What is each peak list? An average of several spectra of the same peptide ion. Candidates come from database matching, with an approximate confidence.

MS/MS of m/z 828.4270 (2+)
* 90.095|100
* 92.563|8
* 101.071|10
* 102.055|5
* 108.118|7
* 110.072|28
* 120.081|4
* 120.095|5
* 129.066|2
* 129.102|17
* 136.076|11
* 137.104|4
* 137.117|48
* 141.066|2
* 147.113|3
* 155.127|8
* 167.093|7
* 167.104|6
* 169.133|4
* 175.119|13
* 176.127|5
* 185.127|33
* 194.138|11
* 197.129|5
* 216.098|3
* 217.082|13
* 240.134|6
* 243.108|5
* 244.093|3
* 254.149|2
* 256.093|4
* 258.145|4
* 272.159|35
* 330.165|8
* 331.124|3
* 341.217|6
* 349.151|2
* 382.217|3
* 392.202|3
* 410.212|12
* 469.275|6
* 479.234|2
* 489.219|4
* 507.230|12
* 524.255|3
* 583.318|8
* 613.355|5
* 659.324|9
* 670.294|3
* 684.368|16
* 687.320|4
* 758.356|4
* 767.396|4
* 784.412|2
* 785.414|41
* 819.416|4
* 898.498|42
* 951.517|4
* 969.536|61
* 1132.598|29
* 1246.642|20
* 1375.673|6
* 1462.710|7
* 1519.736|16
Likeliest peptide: K[Label:13C(6)15N(2)]GSENYALTTNQGVR[Label:13C(6)15N(4)]
Probability correct: 99%
Modifications: a heavy SILAC label on K1 and a heavy SILAC label on R15
Formula: C56[13C]12H112N16[15N]6O25
Monoisotopic mass: 1654.8394 Da
Matched intensity: 55%
Source protein: Catalase HPII (katE, P21179)
Protein positions: 73-87
Taxon: Escherichia coli
Order taken from the database: G13-V14
What each peak is:
185.127	y1
341.217	y3
469.275	y4
583.318	y5
684.368	y6
785.414	y7
898.498	y8
969.536	y9
1132.598	y10
1246.642	y11
1375.673	y12
1462.710	y13
1519.736	y14
194.138	b2
410.212	b4
524.255	b5
687.320	b6
758.356	b7
767.396	y7-H2O
951.517	y9-H2O
176.127	b2-H2O
392.202	b4-H2O
507.230	b5-NH3
670.294	b6-NH3
382.217	a4
659.324	a6
819.416	p-H2O(2+)
216.098	internal TN
217.082	internal SE
243.108	internal NQ
244.093	internal EN
331.124	internal SEN
349.151	internal NYA
101.071	Q immonium
102.055	E immonium
136.076	Y immonium

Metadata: The sample material stems from Escherichia coli. MS/MS fragmentation: HCD.